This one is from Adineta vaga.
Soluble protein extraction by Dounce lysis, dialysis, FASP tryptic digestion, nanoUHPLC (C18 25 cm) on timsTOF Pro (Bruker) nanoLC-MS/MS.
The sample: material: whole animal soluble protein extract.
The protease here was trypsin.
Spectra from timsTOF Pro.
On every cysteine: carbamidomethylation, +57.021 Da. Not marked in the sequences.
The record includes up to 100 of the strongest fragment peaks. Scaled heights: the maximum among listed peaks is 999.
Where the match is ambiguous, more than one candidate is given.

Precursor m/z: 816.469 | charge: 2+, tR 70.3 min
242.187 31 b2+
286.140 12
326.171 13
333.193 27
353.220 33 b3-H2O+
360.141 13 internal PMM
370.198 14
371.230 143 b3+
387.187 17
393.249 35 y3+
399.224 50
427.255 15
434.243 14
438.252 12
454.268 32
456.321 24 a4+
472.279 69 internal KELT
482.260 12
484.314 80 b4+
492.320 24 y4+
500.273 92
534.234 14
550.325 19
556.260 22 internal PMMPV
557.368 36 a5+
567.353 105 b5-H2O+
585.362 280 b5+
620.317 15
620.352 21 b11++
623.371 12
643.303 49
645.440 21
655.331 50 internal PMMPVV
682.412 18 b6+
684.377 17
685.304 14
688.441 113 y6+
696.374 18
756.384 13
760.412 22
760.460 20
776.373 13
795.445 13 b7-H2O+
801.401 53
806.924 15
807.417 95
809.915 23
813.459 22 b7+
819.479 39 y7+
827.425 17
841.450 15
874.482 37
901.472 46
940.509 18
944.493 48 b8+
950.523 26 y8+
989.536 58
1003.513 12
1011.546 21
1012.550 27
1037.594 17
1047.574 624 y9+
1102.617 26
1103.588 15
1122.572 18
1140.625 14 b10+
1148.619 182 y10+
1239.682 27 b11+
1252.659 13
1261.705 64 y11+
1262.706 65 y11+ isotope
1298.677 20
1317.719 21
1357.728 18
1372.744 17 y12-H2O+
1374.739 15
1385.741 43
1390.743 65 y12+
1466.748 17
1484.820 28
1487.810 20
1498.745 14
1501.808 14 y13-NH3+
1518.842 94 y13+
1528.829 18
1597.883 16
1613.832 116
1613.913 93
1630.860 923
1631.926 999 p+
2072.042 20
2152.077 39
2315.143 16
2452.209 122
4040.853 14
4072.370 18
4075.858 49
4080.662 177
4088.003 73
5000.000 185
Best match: LKELTPMMPVVFVK [near certain]
Mods: none
Elemental formula: C77H130N16O18S2
Bond coverage: 10 of 13
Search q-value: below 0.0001
Neutral mass: 1630.923 Da
Order not fixed by the main ion series: P9-V10, F12-K14
Probably mixed in: LREEDALIAWTWK/2 at m/z 815.94, with y2+ at 333.193; y3+ at 434.243; y4+ at 620.317; b5+ at 643.303; b7+ at 827.425; b8+ at 940.509; b9+ at 1011.546; y9+ at 1103.588; b11+ at 1298.677